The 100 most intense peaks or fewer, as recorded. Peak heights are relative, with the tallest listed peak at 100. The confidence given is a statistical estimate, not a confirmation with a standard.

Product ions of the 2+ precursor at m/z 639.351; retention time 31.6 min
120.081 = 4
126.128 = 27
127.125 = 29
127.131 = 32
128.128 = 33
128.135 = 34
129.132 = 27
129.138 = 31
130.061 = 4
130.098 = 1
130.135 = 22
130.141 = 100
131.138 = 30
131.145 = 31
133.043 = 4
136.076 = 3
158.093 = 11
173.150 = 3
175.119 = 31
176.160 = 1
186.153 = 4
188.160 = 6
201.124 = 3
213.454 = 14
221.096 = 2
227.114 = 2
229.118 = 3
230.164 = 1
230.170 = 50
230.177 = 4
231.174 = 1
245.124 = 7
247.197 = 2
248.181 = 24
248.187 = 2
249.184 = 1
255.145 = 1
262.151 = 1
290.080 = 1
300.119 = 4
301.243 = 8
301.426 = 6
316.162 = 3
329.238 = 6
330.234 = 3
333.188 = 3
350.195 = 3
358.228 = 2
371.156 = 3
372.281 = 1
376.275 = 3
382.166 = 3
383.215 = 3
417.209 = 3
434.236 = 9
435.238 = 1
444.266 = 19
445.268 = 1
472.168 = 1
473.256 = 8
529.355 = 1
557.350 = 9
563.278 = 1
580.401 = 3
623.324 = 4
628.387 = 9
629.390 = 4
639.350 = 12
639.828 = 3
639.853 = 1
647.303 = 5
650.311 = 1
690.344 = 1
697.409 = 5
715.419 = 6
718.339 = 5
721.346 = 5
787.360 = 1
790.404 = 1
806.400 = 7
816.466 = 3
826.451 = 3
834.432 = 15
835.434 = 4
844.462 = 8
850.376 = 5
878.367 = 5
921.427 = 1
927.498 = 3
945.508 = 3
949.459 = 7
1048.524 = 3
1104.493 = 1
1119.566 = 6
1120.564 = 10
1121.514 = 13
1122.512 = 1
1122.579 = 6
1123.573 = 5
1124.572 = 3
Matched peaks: 175.119 is y1 +R, 262.151 is y2 +S, 333.188 is y3 +A, 434.236 is y4 +T, 563.278 is y5 +E, 650.311 is y6 +S, 721.346 is y7 +A, 834.432 is y8 +L, 949.459 is y9 +D, 329.238 is b1 +(tmt)-V, 444.266 is b2 +D, 557.350 is b3 +L, 628.387 is b4 +A, 715.419 is b5 +S, 844.462 is b6 +E, 945.508 is b7 +T, 158.093 is y1-NH3, 245.124 is y2-NH3, 316.162 is y3-NH3, 417.209 is y4-NH3, 697.409 is b5-H2O, 826.451 is b6-H2O, 927.498 is b7-H2O, 301.243 is a1, 529.355 is a3, 816.466 is a6, 639.350 is p²⁺, 230.170 is tag ion, 126.128 is reporter ion, 127.125 is reporter ion, 127.131 is reporter ion, 128.128 is reporter ion, 128.135 is reporter ion, 129.132 is reporter ion, 129.138 is reporter ion, 130.135 is reporter ion, 130.141 is reporter ion, 131.138 is reporter ion, 131.145 is reporter ion, 231.174 is tag ion isotope, 435.238 is y4 isotope, 445.268 is b2 isotope, 629.390 is b4 isotope, 639.853 is p²⁺ isotope, 835.434 is y8 isotope
Top hit: (tmt)-VDLASETASR, firm, 99%
Mods: a TMT 6/10/11-plex tag on the N-terminus
Monoisotopic mass: 1276.6826 Da
Matched intensity: 75%
Bond coverage: 9 of 9
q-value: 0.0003
Protein match: RNA-binding protein 34 (Rbm34, Q8C5L7)
Residues whose order the peaks leave open: none

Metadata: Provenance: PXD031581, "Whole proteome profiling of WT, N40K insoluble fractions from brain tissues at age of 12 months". Organism(s): Mus musculus. Sample conditions: run type: fraction series; material: hippocampus; time: 12 months of age; extract: RIPA-insoluble fraction (8 M urea, 2% SDS); tmt mix: wild type and N40K transgenic; fraction: 32. The protein sample was treated with trypsin for digestion. Instrument used: Q Exactive HF. Fragmentation used: HCD.